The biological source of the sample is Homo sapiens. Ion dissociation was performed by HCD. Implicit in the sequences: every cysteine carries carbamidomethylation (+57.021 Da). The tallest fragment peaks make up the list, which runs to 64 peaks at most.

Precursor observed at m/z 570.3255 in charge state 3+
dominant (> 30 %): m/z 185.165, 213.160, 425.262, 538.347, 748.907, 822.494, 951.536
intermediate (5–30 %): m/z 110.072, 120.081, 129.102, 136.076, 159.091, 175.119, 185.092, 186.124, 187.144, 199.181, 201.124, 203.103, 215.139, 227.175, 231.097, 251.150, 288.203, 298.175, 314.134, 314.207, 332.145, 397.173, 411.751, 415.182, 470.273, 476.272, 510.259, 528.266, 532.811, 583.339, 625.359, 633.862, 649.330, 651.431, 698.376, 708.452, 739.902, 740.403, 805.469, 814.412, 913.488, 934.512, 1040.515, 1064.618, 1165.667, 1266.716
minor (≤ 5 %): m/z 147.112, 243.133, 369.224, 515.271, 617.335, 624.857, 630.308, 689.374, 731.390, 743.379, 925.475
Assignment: LVTETTLENGLIHLR
ID confidence: very high, 99%
Modified residues: none
Monoisotopic mass: 1707.9519 Da
Protein: DNA polymerase subunit gamma-2 (POLG2, Q9UHN1)
Measured neutral mass: 1707.955 Da
Matched peaks: 185.165 is a2 | 951.536 is y8 | 822.494 is y7 | 425.262 is y3 | 538.347 is y4 | 748.907 is y13 2+ | 213.160 is b2 | 231.097 is int(TE) | 203.103 is int(TT) | 708.452 is y6 | 1064.618 is y9 | 633.862 is y11 2+ | 175.119 is y1 | 288.203 is y2 | 1165.667 is y10 | 1266.716 is y11 | 583.339 is y10 2+ | 187.144 is int(TL-CO) | 740.403 is y13-H2O 2+ M+1 | 314.134 is int(TET-H2O) | 739.902 is y13-H2O 2+ | 199.181 is int(LI-CO) | 332.145 is int(TET) | 532.811 is y9 2+ | 185.092 is int(TT-H2O) | 934.512 is y8-NH3 | 476.272 is y8 2+ | 215.139 is int(TL) | 698.376 is y12 2+ | 227.175 is int(LI) | 625.359 is y11-H2O 2+ M+1 | 651.431 is y5 | 110.072 is imm H | 201.124 is int(VT) | 251.150 is int(IH) | 314.207 is b3 | 411.751 is y7 2+ | 805.469 is y7-NH3 | 243.133 is int(LE) | 689.374 is y12-H2O 2+ | 624.857 is y11-H2O 2+